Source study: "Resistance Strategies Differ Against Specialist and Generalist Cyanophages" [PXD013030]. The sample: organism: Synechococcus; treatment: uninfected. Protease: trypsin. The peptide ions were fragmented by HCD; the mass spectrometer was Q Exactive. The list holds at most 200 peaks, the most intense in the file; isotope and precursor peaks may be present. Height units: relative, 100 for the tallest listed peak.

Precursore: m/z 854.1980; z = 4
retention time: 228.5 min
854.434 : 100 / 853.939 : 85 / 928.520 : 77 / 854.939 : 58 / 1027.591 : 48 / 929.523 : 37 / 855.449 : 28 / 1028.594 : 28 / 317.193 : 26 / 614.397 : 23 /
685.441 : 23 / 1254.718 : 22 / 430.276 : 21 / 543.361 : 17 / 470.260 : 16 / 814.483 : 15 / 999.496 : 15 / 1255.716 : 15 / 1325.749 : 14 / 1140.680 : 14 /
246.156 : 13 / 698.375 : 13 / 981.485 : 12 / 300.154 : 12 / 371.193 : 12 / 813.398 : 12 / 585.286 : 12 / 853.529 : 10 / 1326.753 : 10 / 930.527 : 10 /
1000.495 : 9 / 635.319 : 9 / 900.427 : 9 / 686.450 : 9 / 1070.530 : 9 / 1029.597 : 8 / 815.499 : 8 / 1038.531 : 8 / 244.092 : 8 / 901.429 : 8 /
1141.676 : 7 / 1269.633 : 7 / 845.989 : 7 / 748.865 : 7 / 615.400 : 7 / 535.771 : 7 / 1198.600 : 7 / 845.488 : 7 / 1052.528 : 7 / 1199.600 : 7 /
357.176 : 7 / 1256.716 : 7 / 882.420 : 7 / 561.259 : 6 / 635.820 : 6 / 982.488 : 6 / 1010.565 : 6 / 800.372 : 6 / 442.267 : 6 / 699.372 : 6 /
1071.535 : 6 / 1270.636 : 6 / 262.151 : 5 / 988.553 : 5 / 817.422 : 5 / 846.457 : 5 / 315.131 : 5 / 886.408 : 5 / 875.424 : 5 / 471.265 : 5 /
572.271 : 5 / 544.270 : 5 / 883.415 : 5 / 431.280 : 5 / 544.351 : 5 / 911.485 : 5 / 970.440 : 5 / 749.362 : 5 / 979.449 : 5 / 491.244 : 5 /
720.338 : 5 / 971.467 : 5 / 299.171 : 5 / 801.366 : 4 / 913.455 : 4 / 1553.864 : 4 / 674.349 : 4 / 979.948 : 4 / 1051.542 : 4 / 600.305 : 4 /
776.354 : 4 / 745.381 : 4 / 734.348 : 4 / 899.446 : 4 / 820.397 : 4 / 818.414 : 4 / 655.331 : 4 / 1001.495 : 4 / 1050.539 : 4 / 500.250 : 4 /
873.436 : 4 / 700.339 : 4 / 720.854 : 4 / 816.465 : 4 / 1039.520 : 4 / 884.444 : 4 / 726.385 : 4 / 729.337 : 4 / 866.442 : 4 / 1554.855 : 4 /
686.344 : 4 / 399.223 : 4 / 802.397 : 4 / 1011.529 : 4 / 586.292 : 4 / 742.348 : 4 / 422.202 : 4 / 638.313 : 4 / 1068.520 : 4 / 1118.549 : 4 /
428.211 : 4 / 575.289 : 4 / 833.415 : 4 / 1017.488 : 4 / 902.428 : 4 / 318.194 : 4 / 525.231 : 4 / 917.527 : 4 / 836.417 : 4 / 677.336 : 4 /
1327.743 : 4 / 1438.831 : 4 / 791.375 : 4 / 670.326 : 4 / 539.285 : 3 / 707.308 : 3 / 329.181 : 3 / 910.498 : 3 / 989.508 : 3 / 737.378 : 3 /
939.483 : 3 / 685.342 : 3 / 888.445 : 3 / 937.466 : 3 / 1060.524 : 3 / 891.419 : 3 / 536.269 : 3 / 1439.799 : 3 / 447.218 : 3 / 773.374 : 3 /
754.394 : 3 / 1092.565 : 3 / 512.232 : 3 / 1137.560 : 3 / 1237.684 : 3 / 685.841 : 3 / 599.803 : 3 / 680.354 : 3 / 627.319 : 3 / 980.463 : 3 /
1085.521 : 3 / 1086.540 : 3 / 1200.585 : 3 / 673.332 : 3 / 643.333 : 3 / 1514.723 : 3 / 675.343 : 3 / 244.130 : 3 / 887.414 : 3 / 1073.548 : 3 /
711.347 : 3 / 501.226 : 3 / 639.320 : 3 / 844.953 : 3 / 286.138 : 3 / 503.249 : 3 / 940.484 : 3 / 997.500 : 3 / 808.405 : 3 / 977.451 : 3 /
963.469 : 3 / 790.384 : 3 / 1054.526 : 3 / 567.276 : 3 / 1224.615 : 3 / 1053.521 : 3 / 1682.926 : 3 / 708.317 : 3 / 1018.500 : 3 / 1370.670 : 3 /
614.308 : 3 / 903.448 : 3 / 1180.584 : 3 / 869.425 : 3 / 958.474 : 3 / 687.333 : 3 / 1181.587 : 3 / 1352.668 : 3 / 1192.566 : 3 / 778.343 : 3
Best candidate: LADAVDLDSVAQATSGFAGADLANLVNEAALLAAR
Posterior probability: 99%
Modifications: none
Precursor mass error: +4.5 ppm
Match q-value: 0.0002
Precursor neutral mass: 3412.763 Da
Residues whose order the peaks leave open: L1-D3, S15-G16, F17-A20, A34-R35
Labelled peaks: 246.156 [y2] | 317.193 [y3] | 430.276 [y4] | 543.361 [y5] | 614.397 [y6] | 685.441 [y7] | 814.483 [y8] | 928.520 [y9] | 1027.591 [y10] | 1140.680 [y11] | 1254.718 [y12] | 1325.749 [y13] | 1438.831 [y14] | 1553.864 [y15] | 300.154 [b3] | 371.193 [b4] | 470.260 [b5] | 585.286 [b6] | 698.375 [b7] | 813.398 [b8] | 900.427 [b9] | 999.496 [b10] | 1070.530 [b11] | 1198.600 [b12] | 1269.633 [b13] | 1370.670 [b14] | 1514.723 [b16] | 399.223 [y8-NH3^2+] | 910.498 [y9-H2O] | 911.485 [y9-NH3] | 1010.565 [y10-NH3] | 1237.684 [y12-NH3] | 567.276 [b6-H2O] | 680.354 [b7-H2O] | 882.420 [b9-H2O] | 981.485 [b10-H2O] | 1052.528 [b11-H2O] | 1180.584 [b12-H2O] | 1352.668 [b14-H2O] | 442.267 [a5] | 244.092 [int NE] | 286.138 [int DAV] | 299.171 [int VAQ] | 315.131 [int NEA] | 357.176 [int ADAV] | 318.194 [y3 13C] | 431.280 [y4 13C] | 471.265 [b5 13C] | 586.292 [b6 13C] | 615.400 [y6 13C] | 686.450 [y7 13C] | 901.429 [b9 13C] | 902.428 [b9 13C2] | 929.523 [y9 13C] | 930.527 [y9 13C2] | 982.488 [b10-H2O 13C] | 1000.495 [b10 13C] | 1001.495 [b10 13C2] | 1028.594 [y10 13C] | 1029.597 [y10 13C2] | 1071.535 [b11 13C] | 1141.676 [y11 13C] | 1181.587 [b12-H2O 13C] | 1199.600 [b12 13C] | 1255.716 [y12 13C] | 1256.716 [y12 13C2] | 1270.636 [b13 13C] | 1326.753 [y13 13C] | 1554.855 [y15 13C]